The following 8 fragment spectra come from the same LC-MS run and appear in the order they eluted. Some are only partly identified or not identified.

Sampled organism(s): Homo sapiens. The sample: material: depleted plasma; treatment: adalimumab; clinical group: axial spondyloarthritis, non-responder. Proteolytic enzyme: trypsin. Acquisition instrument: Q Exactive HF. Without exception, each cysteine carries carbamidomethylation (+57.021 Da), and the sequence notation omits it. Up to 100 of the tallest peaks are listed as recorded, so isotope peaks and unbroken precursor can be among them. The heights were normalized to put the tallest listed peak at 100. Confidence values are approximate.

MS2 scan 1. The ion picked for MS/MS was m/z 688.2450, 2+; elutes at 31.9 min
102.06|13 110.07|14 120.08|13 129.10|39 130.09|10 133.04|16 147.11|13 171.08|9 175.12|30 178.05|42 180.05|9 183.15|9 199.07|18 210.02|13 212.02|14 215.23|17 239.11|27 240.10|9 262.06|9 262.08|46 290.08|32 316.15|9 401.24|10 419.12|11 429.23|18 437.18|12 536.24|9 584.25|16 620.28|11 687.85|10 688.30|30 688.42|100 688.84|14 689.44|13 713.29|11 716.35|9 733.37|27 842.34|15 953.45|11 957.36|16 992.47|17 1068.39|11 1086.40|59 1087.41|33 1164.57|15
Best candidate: none found

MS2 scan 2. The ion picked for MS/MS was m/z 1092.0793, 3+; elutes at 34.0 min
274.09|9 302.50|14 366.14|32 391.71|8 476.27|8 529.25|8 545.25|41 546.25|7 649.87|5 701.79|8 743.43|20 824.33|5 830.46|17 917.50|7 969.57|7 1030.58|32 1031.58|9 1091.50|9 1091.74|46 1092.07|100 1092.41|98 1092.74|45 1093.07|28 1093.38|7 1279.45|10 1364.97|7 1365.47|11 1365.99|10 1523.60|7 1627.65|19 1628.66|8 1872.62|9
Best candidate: LRCN[Deamidated]GDNDCGDFSDEDDCESEPRPPCR selected as M+1 (very low); LRCN[Deamidated]GDN[Deamidated]DCGDFSDEDDCESEPRPPCR (very low); LRCNGDN[Deamidated]DCGDFSDEDDCESEPRPPCR selected as M+1 (very low)
Assignments (top candidate): parent^3+i (1092.07), parent^3+2i (1092.41), parent^3 (1091.74), parent^3+3i (1092.74), b4 (545.25), y23^2+i (1365.47), y4 (529.25), y11^2 (701.79), y6^2 (391.71), b4+i (546.25), y23^2 (1364.97)

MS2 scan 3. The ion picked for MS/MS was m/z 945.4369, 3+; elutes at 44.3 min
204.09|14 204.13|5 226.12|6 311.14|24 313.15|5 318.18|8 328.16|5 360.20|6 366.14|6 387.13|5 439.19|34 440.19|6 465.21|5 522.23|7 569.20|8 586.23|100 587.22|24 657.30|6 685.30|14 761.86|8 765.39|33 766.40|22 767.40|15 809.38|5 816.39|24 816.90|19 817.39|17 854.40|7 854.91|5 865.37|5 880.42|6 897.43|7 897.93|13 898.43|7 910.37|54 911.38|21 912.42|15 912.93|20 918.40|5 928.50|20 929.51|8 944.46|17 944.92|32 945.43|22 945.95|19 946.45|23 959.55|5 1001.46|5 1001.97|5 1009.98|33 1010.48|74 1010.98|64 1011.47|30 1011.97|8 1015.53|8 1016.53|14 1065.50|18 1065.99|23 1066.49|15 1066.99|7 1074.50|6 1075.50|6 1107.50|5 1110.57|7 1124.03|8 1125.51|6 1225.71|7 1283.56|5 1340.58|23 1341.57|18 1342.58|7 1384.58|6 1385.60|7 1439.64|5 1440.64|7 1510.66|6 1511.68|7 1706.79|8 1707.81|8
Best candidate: QAQQMVQPQ[Deamidated]SPVAVSQSKPGCYDNGK selected as M+1 (very low); QAQQ[Deamidated]MVQPQ[Deamidated]SPVAVSQSKPGCYDNGK (very low); QAQQ[Deamidated]MVQ[Deamidated]PQSPVAVSQSKPGCYDNGK (very low); Q[Deamidated]AQQMVQPQ[Deamidated]SPVAVSQSKPGCYDNGK (very low)
Assignments (top candidate): y19^2 (1010.48), y19^2+i (1010.98), y8 (910.37), b4-NH3 (439.19), y19^2+2i (1011.47), b3-NH3 (311.14), y20-H2O^2+i (1065.99), y12 (1340.58), y20-H2O^2 (1065.50), y12+i (1341.57), y20-H2O^2+2i (1066.49), y17^2+i (897.93), y19^2+3i (1011.97), y21^2 (1124.03), y16 (1706.79), y3 (318.18), y16+i (1707.81), y17^2+2i (898.43), y12+2i (1342.58), y20-H2O^2+3i (1066.99), y17^2 (897.43), y13+i (1440.64), y14 (1510.66), b4-NH3+i (440.19), y20^2 (1074.50), y10 (1125.51), y13 (1439.64), b3 (328.16), y10-H2O (1107.50), y19-H2O^2 (1001.46), y2 (204.13)

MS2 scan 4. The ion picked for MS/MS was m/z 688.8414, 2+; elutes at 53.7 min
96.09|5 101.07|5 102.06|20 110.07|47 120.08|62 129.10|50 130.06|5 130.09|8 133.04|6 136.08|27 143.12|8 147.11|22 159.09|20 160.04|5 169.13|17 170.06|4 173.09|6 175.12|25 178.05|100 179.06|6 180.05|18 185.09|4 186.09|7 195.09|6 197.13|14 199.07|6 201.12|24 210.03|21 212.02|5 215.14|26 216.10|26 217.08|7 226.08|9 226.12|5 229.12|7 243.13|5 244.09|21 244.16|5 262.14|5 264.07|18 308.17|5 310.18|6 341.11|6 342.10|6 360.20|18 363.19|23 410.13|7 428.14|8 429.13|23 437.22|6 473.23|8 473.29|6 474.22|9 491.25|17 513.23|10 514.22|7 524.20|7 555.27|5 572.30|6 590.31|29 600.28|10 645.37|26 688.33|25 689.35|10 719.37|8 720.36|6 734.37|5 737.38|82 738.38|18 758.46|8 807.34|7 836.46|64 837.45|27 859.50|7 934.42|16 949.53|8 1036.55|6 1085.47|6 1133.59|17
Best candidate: NED[Dehydrated]SLVFVQTDK (medium); NEDS[Dehydrated]LVFVQTDK (very low)
Assignments (top candidate): y6 (737.38), y7 (836.46), imm. F (120.08), y1-H2O (129.10), y5 (590.31), a2 (216.10), y3 (363.19), y1 (147.11), b2 (244.09), imm. E (102.06), y6+i (738.38), y4 (491.25), y10 (1133.59), b2-H2O (226.08), y4-NH3 (474.22), b4 (428.14), y1-NH3 (130.09), y6-H2O (719.37), y8 (949.53), b4-H2O (410.13), b5-NH3 (524.20), y6-NH3 (720.36), y5-H2O (572.30), b3 (341.11), imm. Q (101.07), y2 (262.14)

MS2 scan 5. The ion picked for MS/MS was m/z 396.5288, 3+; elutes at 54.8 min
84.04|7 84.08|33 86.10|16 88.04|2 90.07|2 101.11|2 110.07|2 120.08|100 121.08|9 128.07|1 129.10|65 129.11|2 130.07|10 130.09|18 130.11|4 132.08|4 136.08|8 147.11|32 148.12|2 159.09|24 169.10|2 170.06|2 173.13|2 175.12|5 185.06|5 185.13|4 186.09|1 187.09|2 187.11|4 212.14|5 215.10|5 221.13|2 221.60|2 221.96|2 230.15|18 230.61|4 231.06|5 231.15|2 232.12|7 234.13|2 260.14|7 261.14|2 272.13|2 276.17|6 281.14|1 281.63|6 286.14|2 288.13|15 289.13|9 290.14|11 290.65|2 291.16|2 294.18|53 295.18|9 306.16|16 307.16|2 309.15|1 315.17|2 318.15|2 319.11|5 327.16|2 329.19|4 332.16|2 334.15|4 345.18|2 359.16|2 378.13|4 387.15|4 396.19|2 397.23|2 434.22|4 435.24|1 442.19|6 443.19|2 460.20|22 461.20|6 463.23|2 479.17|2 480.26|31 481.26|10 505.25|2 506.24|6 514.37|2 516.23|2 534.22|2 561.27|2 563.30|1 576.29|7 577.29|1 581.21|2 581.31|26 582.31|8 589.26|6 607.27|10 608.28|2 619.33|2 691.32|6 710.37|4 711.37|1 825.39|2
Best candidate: TKN[Deamidated]DFTWFK (high)
Modifications: deamidation on N3
Share of listed intensity explained: 75%
Cleavages seen: 7 of 8
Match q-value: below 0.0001
Assignments: imm. F (120.08), y1-H2O (129.10), y2 (294.18), imm. K-NH3 (84.08), y1 (147.11), y3 (480.26), y4 (581.31), imm. W (159.09), b4 (460.20), y1-NH3 (130.09), b2 (230.15), int. WF-CO (306.16), int. TW (288.13), y3+i (481.26), b5 (607.27), imm. F+i (121.08), y2+i (295.18), y4+i (582.31), y3-NH3^2 (232.12), int. TW-CO (260.14), y2-H2O (276.17), b4-H2O (442.19), b5-H2O (589.26), b4+i (461.20), int. N[Deamidated]D (231.06), b2-H2O (212.14), int. N[Deamidated]DF (378.13), b4^2 (230.61), int. WF (334.15), y5-H2O (710.37), b3-H2O (327.16), int. N[Deamidated]DFT (479.17), b3 (345.18), int. KN[Deamidated]D (359.16), y3-NH3 (463.23), imm. K (101.11), y1+i (148.12), b2+i (231.15), imm. D (88.04), b4-H2O^2 (221.60), y6-H2O (825.39), int. WF-CO+i (307.16), y4^2 (291.16), b4-H2O+i (443.19), y4-H2O (563.30), y5-H2O+i (711.37)

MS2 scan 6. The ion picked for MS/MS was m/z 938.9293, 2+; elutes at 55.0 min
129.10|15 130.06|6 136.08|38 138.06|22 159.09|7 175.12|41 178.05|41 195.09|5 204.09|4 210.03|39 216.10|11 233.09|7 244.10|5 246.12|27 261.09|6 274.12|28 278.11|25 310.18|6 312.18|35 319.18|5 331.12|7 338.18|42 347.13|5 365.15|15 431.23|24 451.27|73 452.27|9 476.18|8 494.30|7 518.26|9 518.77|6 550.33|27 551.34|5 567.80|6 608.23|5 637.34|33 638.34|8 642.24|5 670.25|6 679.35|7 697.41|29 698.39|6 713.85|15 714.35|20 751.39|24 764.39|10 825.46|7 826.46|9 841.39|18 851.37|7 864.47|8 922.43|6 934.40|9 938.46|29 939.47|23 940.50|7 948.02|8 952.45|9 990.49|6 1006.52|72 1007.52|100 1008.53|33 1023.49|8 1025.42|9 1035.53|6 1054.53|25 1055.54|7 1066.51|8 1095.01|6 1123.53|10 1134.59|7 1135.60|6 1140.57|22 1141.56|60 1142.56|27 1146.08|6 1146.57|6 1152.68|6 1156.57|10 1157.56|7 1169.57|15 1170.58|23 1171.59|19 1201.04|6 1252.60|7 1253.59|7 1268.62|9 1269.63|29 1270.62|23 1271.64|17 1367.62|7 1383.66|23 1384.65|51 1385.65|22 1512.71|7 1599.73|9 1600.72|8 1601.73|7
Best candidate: YNSQN[Deamidated]QSNN[Deamidated]QFVLYR (very low); YNSQN[Deamidated]QSNNQ[Deamidated]FVLYR (very low); YNSQN[Deamidated]QSN[Deamidated]NQFVLYR (very low); YNSQ[Deamidated]NQSNN[Deamidated]QFVLYR (very low)
Assignments (top candidate): y3 (451.27), y9 (1141.56), y11 (1384.65), y2 (338.18), y1 (175.12), imm. Y (136.08), y10 (1269.63), y5 (697.41), y4 (550.33), y9+i (1142.56), b2 (278.11), y8 (1054.53), y11+i (1385.65), b3 (365.15), y13 (1599.73), y3+i (452.27), b4-NH3 (476.18), y12 (1512.71), y11-NH3 (1367.62), y6 (825.46), int. SQN[Deamidated] (331.12), y10-NH3 (1252.60), b2-NH3 (261.09), y4+i (551.34), b3-H2O (347.13), b5 (608.23)

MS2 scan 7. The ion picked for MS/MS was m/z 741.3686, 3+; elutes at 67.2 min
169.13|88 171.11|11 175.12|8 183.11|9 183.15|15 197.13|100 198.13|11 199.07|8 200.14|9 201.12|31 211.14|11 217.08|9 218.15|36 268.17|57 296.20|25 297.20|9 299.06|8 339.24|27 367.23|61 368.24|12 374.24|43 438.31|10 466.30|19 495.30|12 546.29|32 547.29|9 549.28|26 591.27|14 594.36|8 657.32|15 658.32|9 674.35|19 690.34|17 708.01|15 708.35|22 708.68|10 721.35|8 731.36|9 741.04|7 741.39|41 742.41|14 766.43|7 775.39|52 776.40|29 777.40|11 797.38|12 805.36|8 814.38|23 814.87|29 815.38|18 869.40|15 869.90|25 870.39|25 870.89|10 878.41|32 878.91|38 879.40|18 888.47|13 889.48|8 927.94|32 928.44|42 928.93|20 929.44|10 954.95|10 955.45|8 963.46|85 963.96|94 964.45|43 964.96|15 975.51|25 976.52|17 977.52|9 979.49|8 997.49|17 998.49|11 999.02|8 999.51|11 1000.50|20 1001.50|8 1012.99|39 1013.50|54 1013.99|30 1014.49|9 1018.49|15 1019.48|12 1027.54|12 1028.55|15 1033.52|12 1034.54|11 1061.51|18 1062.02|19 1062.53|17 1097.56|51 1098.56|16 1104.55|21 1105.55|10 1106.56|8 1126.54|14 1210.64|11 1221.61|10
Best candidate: unknown

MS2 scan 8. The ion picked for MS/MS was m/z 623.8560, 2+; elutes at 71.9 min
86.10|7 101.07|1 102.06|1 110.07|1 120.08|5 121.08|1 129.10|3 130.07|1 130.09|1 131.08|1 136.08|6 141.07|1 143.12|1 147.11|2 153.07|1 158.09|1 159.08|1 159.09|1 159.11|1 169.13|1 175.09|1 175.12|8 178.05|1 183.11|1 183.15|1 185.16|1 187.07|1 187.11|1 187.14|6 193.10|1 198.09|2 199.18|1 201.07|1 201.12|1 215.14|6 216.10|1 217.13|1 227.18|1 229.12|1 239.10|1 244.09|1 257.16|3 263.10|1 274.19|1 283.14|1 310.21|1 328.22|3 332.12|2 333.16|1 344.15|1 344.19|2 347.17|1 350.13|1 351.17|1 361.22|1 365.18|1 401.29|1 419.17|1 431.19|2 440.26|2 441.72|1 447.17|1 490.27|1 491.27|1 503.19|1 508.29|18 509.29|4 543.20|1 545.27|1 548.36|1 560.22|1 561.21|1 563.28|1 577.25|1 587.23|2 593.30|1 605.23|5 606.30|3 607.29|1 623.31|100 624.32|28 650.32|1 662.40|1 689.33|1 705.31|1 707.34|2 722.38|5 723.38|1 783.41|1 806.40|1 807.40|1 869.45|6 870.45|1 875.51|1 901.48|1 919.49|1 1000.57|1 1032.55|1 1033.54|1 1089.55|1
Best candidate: TLLLVGSPTW[Dioxidation]K (fairly high)
Modifications: dioxidation on W10
Share of listed intensity explained: 13%
Cleavages seen: 8 of 10
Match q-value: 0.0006
Assignments: imm. L/I (86.10), a2 (187.14), b2 (215.14), b3 (328.22), y1-H2O (129.10), y6 (707.34), y1 (147.11), y7 (806.40), y4 (563.28), imm. W (159.09), y8 (919.49), y2-H2O (347.17), y4-H2O (545.27), y1-NH3 (130.09), y5 (650.32), b3-H2O (310.21), y6-H2O (689.33), y2 (365.18), y8-H2O (901.48), y7+i (807.40)